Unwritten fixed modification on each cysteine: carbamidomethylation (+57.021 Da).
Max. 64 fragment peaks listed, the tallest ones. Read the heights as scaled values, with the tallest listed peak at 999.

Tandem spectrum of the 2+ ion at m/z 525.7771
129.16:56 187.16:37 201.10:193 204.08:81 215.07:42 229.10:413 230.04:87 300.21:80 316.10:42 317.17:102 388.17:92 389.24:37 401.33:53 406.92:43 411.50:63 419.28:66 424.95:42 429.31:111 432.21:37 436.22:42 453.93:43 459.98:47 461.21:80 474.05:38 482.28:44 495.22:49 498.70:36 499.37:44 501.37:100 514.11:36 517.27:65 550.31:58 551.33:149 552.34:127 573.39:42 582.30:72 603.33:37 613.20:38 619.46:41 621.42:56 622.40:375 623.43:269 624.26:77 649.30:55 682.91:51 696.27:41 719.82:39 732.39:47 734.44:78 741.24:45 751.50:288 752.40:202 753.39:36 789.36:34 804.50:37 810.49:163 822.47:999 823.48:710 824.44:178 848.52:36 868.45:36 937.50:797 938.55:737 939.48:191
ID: IDAEAYAIGK [almost certain]
Modifications: none; Error: +0.3 ppm; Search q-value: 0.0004; Source protein: E3 ubiquitin-protein ligase RBBP6 (RBBP6, Q7Z6E9); Position in protein: 223-232; Stretches of unproven order: G9-K10
Annotated peaks: 204.08 is y2 | 317.17 is y3 | 388.17 is y4 | 551.33 is y5 | 622.40 is y6 | 751.50 is y7 | 822.47 is y8 | 937.50 is y9 | 229.10 is b2 | 429.31 is b4 | 129.16 is y1-H2O | 187.16 is y2-NH3 | 804.50 is y8-H2O | 482.28 is b5-H2O | 201.10 is a2 | 401.33 is a4

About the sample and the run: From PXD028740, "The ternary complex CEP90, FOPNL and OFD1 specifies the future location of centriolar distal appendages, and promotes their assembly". Source organism: Homo sapiens. Enzyme used for proteolysis: trypsin. MS/MS on Orbitrap Fusion, fragmentation by CID. MS2 resolution: low (0.5 m/z tolerance).